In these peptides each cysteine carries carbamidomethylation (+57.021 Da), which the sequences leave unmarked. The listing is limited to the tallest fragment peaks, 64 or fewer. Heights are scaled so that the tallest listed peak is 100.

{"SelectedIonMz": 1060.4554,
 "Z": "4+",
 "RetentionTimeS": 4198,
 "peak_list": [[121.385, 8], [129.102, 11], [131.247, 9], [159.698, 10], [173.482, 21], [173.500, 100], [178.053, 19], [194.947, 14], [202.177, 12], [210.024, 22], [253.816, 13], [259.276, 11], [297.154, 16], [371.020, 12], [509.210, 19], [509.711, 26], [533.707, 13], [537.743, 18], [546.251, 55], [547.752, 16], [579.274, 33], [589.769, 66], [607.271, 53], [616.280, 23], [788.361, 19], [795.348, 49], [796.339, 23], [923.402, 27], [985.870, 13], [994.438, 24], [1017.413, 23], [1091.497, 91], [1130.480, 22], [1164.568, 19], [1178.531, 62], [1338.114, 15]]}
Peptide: NQEKESDDALTVNEETSEESHQMEGSGVSPAQTDSTSER
Assignment confidence: 0.60
Measured neutral mass: 4237.792 Da
Interpreted peaks: y10 1091.497, y11++ 589.769, y11 1178.531, y10++ 546.251, b11-H2O++ 607.271, y7 795.348, y5 579.274, y8 923.402, y9 994.438, b11++ 616.280, b9 1017.413, b9++ 509.210, y10-NH3++ 537.743, internal-PAQ 297.154

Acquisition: The sample under study is from Mus musculus. Cells lysed in 4% sodium deoxycholate, reduced with DTT, alkylated with iodoacetamide, trypsin digested overnight, SDC removed by TFA precipitation, desalted on Oasis HLB µElution plate; LC-MS/MS on Orbitrap Fusion Lumos. The protease used was trypsin. MS instrument: Orbitrap Fusion Lumos | fragmentation: HCD.